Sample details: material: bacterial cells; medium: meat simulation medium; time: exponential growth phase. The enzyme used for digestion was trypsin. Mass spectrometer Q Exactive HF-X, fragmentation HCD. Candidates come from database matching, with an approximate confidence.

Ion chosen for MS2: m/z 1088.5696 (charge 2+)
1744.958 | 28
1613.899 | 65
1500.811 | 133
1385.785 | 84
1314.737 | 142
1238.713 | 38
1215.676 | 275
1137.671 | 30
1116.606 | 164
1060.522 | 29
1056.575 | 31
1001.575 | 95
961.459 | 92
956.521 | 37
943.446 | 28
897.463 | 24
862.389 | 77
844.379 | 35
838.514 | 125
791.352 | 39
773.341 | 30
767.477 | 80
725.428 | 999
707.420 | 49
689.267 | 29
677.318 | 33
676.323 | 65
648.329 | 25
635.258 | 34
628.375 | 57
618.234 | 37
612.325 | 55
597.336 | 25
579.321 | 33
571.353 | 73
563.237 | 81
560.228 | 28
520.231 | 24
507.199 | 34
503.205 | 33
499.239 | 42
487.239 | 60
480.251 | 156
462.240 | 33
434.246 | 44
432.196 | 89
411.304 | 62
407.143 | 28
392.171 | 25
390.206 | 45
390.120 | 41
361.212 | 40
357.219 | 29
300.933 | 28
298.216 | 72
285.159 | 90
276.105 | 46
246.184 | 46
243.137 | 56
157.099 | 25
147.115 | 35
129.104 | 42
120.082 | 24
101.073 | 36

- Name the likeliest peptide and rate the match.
    GVQM[Oxidation]MLDAVVDYLPGPLDVK | 98%

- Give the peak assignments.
  101.073: imm Q, 129.104: a2, 147.115: y1, 157.099: b2, 246.184: y2, 276.105: internal QM[Oxidation], 285.159: b3, 361.212: y3, 392.171: internal M[Oxidation]ML, 407.143: internal QM[Oxidation]M, 432.196: b4, 480.251: internal PGPLD, 499.239: b5-CH4SO, 507.199: internal M[Oxidation]MLD, 520.231: internal QM[Oxidation]ML, 563.237: b5, 571.353: y5, 579.321: internal PGPLDV, 612.325: b6-CH4SO, 628.375: y6, 648.329: a6, 676.323: b6, 707.420: y7-H2O, 725.428: y7, 773.341: b7-H2O, 791.352: b7, 838.514: y8, 844.379: b8-H2O, 862.389: b8, 897.463: b9-CH4SO, 943.446: b9-H2O, 961.459: b9, 1001.575: y9, 1056.575: p-CH4SO 2+, 1060.522: b10, 1116.606: y10, 1215.676: y11, 1314.737: y12, 1385.785: y13, 1500.811: y14, 1613.899: y15

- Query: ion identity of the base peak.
  The peak at m/z 725.428 is y7: the last 7 residues (PGPLDVK), charge 1+.

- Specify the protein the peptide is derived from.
  Elongation factor G (fusA, A0AB35FZQ1, Leuconostoc gelidum), residues 276 to 295; the same sequence is also encoded elsewhere (other genes: 1).

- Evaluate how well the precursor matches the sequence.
  The error is +13.4 ppm, given a calculated m/z of 1088.5551.